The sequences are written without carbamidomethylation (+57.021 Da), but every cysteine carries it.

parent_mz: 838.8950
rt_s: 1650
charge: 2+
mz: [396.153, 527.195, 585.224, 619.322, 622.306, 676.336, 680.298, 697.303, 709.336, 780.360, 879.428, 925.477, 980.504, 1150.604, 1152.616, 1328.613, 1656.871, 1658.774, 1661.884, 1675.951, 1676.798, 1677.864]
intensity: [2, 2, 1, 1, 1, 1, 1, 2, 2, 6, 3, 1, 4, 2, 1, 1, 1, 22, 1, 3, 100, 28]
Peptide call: EHEMGITVASCLMAK
Match confidence: 0.90
Runners-up: none
Modifications: only the fixed ones; Chemical formula: C69H117N19O23S3; Monoisotopic mass: 1675.7732 Da; Precursor mass error: +1.3 ppm; Intensity explained: 67%; Backbone bonds with an ion: 8 of 14; Stretches of unproven order: E1-E3, G5-I6, C11-L12, M13-K15
Peak identities: 1676.798 parent; 780.360 y7; 980.504 y9; 879.428 y8; 396.153 b3; 697.303 b6; 709.336 y6; 1150.604 y11; 527.195 b4; 622.306 y5; 1328.613 b12

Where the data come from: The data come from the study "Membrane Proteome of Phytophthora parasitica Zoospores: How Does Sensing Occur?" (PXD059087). This sample is of Phytophthora nicotianae origin. Conditions of this sample: material: zoospore flagella membrane fraction; time: zoospore stage; medium: V8 liquid medium, then 2% water agar for 7 days, zoospores released in water; extract: membrane-enriched (Mem-PER), SDS-PAGE gel band in-gel tryptic digest. Digestion was done with trypsin. Spectra from timsTOF Pro.